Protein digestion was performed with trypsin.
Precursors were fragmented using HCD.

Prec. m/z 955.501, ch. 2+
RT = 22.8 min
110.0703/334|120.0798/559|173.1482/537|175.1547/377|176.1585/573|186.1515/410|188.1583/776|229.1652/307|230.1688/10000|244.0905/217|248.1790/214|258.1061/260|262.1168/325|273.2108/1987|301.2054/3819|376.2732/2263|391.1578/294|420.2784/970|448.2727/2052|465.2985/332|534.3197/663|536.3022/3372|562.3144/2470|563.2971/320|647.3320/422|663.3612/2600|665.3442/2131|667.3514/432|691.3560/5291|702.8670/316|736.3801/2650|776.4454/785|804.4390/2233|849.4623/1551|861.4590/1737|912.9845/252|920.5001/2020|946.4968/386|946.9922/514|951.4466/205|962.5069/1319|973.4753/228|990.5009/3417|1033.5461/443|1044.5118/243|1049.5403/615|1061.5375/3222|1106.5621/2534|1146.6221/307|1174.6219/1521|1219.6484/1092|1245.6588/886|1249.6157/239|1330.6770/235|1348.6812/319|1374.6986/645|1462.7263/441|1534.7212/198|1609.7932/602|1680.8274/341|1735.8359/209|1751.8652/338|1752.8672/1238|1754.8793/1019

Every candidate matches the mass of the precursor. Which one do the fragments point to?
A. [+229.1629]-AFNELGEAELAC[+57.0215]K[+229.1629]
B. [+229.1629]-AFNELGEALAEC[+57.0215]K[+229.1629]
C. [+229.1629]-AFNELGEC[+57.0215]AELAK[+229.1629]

Best fit: B

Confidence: very strong, 99%
Peak annotations: y1 (376.2732) | y2 (536.3022) | y3 (665.3442) | y4 (736.3801) | y5 (849.4623) | y6 (920.5001) | y7 (1049.5403) | y8 (1106.5621) | y9 (1219.6484) | y10 (1348.6812) | y11 (1462.7263) | y12 (1609.7932) | b1 (301.2054) | b2 (448.2727) | b3 (562.3144) | b4 (691.3560) | b5 (804.4390) | b6 (861.4590) | b7 (990.5009) | b8 (1061.5375) | b9 (1174.6219) | b10 (1245.6588) | b11 (1374.6986) | b12 (1534.7212) | y3-H2O (647.3320) | y10-H2O (1330.6770) | b7-NH3 (973.4753) | b8-NH3 (1044.5118) | a1 (273.2108) | a2 (420.2784) | a3 (534.3197) | a4 (663.3612) | a5 (776.4454) | a7 (962.5069) | a8 (1033.5461) | a9 (1146.6221) | precursor-H2O^2 (946.4968) | precursor-NH3^2 (946.9922) | internal-NE (244.0905) | internal-GEA (258.1061) | internal-FN (262.1168) | internal-FNE (391.1578) | imm F (120.0798) | cleaved tag (230.1688)